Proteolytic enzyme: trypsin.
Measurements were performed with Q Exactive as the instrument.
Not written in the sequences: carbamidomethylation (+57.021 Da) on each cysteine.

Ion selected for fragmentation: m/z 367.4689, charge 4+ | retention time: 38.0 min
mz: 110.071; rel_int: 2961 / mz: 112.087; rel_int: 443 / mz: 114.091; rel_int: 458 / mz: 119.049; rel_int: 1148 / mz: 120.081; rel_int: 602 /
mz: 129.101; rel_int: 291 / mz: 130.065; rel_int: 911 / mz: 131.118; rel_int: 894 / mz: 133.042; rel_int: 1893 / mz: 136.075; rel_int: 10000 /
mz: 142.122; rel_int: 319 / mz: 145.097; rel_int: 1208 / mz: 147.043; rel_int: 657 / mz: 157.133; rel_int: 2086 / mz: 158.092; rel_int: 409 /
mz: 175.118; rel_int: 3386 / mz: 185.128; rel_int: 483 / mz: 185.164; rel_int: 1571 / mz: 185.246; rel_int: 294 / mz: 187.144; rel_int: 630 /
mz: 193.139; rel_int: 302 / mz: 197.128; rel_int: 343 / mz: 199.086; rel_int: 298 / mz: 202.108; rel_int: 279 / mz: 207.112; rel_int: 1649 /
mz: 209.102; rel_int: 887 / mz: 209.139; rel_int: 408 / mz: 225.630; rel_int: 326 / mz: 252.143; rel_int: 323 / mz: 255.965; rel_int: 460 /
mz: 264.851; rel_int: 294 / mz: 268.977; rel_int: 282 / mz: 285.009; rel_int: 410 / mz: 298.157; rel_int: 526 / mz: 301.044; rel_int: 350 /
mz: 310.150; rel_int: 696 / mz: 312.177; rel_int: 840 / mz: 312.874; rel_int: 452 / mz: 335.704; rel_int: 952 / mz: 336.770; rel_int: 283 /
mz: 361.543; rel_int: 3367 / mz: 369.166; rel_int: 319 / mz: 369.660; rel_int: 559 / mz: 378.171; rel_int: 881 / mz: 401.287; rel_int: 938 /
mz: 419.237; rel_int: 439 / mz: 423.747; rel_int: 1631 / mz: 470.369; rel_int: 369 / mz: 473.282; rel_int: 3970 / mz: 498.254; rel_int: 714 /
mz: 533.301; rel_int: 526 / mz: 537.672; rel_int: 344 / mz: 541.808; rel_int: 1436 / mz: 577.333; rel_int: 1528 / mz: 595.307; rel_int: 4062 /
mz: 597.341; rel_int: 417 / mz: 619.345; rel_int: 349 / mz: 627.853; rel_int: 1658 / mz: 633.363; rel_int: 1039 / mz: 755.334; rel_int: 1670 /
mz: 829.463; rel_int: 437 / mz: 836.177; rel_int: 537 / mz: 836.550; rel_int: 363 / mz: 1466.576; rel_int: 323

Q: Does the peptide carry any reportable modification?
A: No modifications to list.

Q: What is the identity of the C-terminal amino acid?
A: The residue is arginine (R).

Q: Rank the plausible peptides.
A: VITAHVGRPFTIR
Confidence: 0.99

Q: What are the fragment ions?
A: [(473.282, "y8^2+"), (175.118, "y1"), (361.543, "y9^3+"), (110.071, "imm H"), (627.853, "y11^2+"), (423.747, "y7^2+"), (185.164, "a2"), (577.333, "y10^2+"), (541.808, "y9^2+"), (633.363, "y5"), (310.150, "int(TAH)"), (120.081, "imm F"), (533.301, "y9-NH3^2+"), (112.087, "imm R-NH3"), (829.463, "y7-NH3"), (158.092, "y1-NH3"), (619.345, "y11-NH3^2+")]

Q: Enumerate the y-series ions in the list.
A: y1, y5, y7, y8, y9, y10 and y11.

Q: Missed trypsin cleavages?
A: No site was missed.

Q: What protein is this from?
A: Proteinase inhibitor I42 chagasin domain-containing protein (NITMOv2_4487, A0A0K2GIU6), residues 19 to 31.